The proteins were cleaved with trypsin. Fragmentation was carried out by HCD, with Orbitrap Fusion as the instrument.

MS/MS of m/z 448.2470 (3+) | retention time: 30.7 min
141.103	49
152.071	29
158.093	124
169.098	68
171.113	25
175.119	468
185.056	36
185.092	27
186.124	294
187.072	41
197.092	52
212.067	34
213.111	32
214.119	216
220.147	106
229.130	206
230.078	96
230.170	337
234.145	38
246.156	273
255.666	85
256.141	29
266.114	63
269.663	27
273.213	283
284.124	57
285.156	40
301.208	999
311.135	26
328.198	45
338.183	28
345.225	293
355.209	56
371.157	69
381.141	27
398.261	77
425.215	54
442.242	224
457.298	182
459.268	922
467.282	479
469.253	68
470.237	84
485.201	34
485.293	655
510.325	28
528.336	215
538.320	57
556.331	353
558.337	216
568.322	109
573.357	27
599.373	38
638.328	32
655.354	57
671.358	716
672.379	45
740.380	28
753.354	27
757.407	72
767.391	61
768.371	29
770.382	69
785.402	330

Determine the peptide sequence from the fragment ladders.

The precursor sits at m/z 448.2470 with charge 3+, so the neutral mass is 1341.719 Da.

y ions in order from the C-terminus, measured from water plus a proton (19.018):
y1 175.119: +156.101 = R
y2 246.156: +71.037 = A
y3 345.225: +99.069 = V
y4 459.268: +114.043 = N
y5 558.337: +99.069 = V
y6 672.379: +114.042 = N
Last y -> MH+ (whole peptide): 670.35 = an unresolved gap

b series, read from the N-terminus, starting from a proton (1.007):
b1 301.208: +300.201 = A with the terminal +229.16
b2 398.261: +97.053 = P
b3 485.293: +87.032 = S
b4 556.331: +71.038 = A
b5 671.358: +115.027 = D
b6 785.402: +114.044 = N

Answer: the peptide is (tmt)-APSADNVNVAR, with calculated mass 1341.720 Da.

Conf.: 99%
Assignments: 175.119 y1; 246.156 y2; 345.225 y3; 459.268 y4; 558.337 y5; 672.379 y6; 301.208 b1; 398.261 b2; 485.293 b3; 556.331 b4; 671.358 b5; 785.402 b6; 158.093 y1-17; 229.130 y2-17; 328.198 y3-17; 655.354 y6-17; 770.382 y7-17; 467.282 b3-18; 538.320 b4-18; 767.391 b6-18; 768.371 b6-17; 273.213 a1; 457.298 a3; 528.336 a4; 757.407 a6; 442.242 p-18^3+; 171.113 int. VA; 185.092 int. PS; 186.124 int. NV-28; 187.072 int. AD; 214.119 int. NV; 230.078 int. DN; 285.156 int. NVA; 371.157 int. PSAD; 485.201 int. PSADN; 230.170 tag ion